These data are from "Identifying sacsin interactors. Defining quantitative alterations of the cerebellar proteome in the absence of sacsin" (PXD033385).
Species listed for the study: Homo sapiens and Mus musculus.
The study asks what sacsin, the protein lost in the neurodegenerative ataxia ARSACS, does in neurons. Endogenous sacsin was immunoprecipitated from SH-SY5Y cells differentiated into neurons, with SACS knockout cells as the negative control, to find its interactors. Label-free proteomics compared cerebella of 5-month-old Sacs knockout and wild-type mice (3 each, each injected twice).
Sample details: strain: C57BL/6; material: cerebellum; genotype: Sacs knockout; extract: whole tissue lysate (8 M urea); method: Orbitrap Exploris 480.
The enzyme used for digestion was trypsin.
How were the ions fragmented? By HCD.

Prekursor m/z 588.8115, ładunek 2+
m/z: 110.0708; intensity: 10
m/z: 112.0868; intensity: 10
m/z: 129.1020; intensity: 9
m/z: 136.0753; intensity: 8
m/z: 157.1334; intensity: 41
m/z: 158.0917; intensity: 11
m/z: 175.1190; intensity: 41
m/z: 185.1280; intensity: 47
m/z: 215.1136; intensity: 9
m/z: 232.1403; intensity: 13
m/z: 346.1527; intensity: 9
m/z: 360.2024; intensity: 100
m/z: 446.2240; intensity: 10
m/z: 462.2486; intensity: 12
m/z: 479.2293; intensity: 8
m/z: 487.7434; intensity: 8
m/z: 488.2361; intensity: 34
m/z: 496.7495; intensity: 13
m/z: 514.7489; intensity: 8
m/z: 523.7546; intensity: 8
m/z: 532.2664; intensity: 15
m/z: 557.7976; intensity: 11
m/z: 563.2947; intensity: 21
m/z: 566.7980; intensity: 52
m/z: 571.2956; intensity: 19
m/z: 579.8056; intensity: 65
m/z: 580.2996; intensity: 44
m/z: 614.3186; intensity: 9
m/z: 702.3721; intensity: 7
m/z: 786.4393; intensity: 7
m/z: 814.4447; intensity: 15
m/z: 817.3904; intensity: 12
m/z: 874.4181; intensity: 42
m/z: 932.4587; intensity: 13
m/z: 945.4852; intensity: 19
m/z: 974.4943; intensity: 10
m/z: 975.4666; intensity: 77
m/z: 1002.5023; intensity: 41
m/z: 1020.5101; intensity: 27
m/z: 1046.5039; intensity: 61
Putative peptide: IATGDRTVMGR
Estimated confidence: 99%
Mods: none | Mass error: +0.3 ppm | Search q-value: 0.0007 | Precursor neutral mass: 1175.608 Da
Peak assignments:
m/z: 110.0708; intensity: 10; ann: n/a
m/z: 112.0868; intensity: 10; ann: immonium R-NH3
m/z: 129.1020; intensity: 9; ann: n/a
m/z: 136.0753; intensity: 8; ann: n/a
m/z: 157.1334; intensity: 41; ann: a2
m/z: 158.0917; intensity: 11; ann: y1-NH3
m/z: 175.1190; intensity: 41; ann: y1
m/z: 185.1280; intensity: 47; ann: b2
m/z: 215.1136; intensity: 9; ann: y2-NH3
m/z: 232.1403; intensity: 13; ann: y2
m/z: 346.1527; intensity: 9; ann: y3-NH3
m/z: 360.2024; intensity: 100; ann: y6 2+
m/z: 446.2240; intensity: 10; ann: y8 2+
m/z: 462.2486; intensity: 12; ann: y4
m/z: 479.2293; intensity: 8; ann: n/a
m/z: 487.7434; intensity: 8; ann: y9-H2O 2+
m/z: 488.2361; intensity: 34; ann: y9-NH3 2+
m/z: 496.7495; intensity: 13; ann: y9 2+
m/z: 514.7489; intensity: 8; ann: n/a
m/z: 523.7546; intensity: 8; ann: y10-NH3 2+
m/z: 532.2664; intensity: 15; ann: y10 2+
m/z: 557.7976; intensity: 11; ann: n/a
m/z: 563.2947; intensity: 21; ann: y5
m/z: 566.7980; intensity: 52; ann: n/a
m/z: 571.2956; intensity: 19; ann: n/a
m/z: 579.8056; intensity: 65; ann: p-H2O 2+
m/z: 580.2996; intensity: 44; ann: p-NH3 2+
m/z: 614.3186; intensity: 9; ann: b6
m/z: 702.3721; intensity: 7; ann: y6-NH3
m/z: 786.4393; intensity: 7; ann: n/a
m/z: 814.4447; intensity: 15; ann: b8
m/z: 817.3904; intensity: 12; ann: y7-NH3
m/z: 874.4181; intensity: 42; ann: y8-NH3
m/z: 932.4587; intensity: 13; ann: n/a
m/z: 945.4852; intensity: 19; ann: b9
m/z: 974.4943; intensity: 10; ann: n/a
m/z: 975.4666; intensity: 77; ann: y9-NH3
m/z: 1002.5023; intensity: 41; ann: b10
m/z: 1020.5101; intensity: 27; ann: n/a
m/z: 1046.5039; intensity: 61; ann: y10-NH3